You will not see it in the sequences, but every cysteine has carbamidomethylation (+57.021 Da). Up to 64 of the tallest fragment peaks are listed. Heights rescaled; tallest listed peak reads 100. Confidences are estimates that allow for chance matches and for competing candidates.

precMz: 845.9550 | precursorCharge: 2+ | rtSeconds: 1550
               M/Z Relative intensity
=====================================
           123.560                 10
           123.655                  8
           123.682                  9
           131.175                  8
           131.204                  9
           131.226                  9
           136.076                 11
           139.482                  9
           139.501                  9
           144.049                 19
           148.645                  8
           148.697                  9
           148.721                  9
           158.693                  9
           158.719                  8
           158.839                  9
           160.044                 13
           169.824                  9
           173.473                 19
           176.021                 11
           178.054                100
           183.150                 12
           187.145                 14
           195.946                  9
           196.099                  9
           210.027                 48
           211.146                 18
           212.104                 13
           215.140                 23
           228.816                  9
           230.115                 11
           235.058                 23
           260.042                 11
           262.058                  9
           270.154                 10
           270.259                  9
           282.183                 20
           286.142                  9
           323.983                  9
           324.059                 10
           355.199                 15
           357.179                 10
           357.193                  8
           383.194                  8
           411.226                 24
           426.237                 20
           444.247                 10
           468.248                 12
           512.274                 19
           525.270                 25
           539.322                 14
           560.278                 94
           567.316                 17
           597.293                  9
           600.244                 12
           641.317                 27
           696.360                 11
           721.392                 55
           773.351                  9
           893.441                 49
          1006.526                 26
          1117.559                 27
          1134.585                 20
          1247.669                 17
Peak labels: 525.270 [y4], 721.392 [y6], 893.441 [y8], 1006.526 [y9], 1134.585 [y10], 1247.669 [y11], 215.140 [b2], 444.247 [b5], 1117.559 [y10-NH3], 355.199 [b4-H2O], 426.237 [b5-H2O], 539.322 [b6-H2O], 187.145 [a2], 212.104 [int(ASA-H2O)], 230.115 [int(ASA)], 286.142 [int(IGD)], 383.194 [int(IGDP)], 136.076 [immonium Y]
Assignment: TLASAIQIGDPVSYQK [0.90]
Theoretical neutral mass: 1689.8938 Da
Error: +1.0 ppm
Matched intensity: 33%
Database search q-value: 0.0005
Taxon: Kuenenia stuttgartiensis
Order not shown by the fragments: T1-L2, A3-A5, G9-D10, P11-V12, S13-K16

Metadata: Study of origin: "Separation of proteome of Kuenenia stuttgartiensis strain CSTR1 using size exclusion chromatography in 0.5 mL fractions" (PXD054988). Sample species: Candidatus Kuenenia stuttgartensis. Experimental condition: run type: fraction series; strain: CSTR1; material: cell extract; extract: size exclusion fraction F17 (0.5 mL); fraction: F17. Protein cleavage by trypsin. The peptide ions were fragmented by HCD; the mass spectrometer was Orbitrap Fusion.